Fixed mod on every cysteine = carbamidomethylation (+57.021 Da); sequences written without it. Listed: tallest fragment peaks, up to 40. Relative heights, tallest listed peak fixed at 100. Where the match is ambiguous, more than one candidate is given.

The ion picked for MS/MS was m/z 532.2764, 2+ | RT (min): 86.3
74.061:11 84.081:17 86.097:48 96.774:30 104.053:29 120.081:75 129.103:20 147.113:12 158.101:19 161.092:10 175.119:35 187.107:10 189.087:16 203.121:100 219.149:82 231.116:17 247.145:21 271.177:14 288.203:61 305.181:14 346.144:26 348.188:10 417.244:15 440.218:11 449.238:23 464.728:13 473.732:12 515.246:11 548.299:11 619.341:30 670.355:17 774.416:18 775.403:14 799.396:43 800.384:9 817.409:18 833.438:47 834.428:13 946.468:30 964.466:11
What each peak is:
| m/z | ion |
|---|---|
| 147.113 | y1 |
| 348.188 | y3 |
| 449.238 | y4 |
| 548.299 | y5 |
| 619.341 | y6 |
| 833.438 | y8 |
| 231.116 | b2 |
| 346.144 | b3 |
| 129.103 | y1-H2O |
| 203.121 | a2 |
| 74.061 | imm T |
| 84.081 | imm K-NH3 |
| 104.053 | imm M |
Proposed sequence: MVDVAVTNSK
Probability: 99%
PTMs: none
Theoretical neutral mass: 1062.5379 Da

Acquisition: The enzyme used for digestion was trypsin. The peptide ions were fragmented by HCD; the mass spectrometer was Q Exactive.